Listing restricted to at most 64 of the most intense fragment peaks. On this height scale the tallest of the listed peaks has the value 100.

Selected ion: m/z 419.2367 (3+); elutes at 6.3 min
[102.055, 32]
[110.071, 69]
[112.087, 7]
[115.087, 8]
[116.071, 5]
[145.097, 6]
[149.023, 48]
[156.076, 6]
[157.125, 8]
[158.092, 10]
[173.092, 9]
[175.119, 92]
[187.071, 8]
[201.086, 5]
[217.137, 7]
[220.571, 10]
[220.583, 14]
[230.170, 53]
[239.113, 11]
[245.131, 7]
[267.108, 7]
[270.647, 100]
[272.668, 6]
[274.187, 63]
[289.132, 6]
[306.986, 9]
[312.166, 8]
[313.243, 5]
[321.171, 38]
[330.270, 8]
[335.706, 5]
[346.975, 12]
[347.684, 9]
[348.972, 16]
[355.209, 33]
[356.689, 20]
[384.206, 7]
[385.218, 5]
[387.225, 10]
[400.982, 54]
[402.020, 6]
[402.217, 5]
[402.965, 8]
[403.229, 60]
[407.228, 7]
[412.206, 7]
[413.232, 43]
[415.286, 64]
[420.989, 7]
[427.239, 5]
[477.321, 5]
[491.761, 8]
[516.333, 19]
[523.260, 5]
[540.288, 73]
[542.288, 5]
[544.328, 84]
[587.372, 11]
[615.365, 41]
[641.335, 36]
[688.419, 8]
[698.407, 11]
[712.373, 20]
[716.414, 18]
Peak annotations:
mz,ion
270.647,y4^2
175.119,y1
544.328,b3
540.288,y4
110.071,immonium H
415.286,b2
274.187,y2
403.229,y3
230.170,cleaved tag
413.232,p-H2O^3
615.365,b4
321.171,y5^2
641.335,y5
102.055,immonium E
712.373,y6
356.689,y6^2
516.333,a3
716.414,b5
587.372,a4
239.113,int. TH
698.407,b5-H2O
158.092,y1-NH3
347.684,y6-H2O^2
173.092,int. AT
491.761,b7^2
688.419,a5
187.071,int. GE
330.270,a1
312.166,y5-H2O^2
412.206,y7-H2O^2
112.087,immonium R-NH3
267.108,int. HE
272.668,b3^2
145.097,int. AT-CO
427.239,b6^2
201.086,int. EA
385.218,y3-H2O
523.260,y4-NH3
Potential peptides:
  K[TMT6plex]GEATHEVR (0.90)
Modifications: a TMT 6/10/11-plex tag on K1
Chemical formula: C50[13C]4H91N16[15N]O17
Explained intensity: 78%
Precursor neutral mass: 1254.688 Da
Stretches of unproven order: K1-G2

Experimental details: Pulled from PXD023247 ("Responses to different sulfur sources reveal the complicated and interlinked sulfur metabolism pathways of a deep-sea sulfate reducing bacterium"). Taxonomy: Oceanidesulfovibrio marinus. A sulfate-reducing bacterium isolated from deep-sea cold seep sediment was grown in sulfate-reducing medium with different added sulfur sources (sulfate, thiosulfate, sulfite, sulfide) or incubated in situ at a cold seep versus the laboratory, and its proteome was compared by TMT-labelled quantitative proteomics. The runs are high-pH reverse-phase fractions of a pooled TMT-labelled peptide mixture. Sample details: run type: fraction series; strain: CS1; material: cells. Protease for the digest: trypsin. Acquisition details: instrument Q Exactive Plus, fragmentation HCD.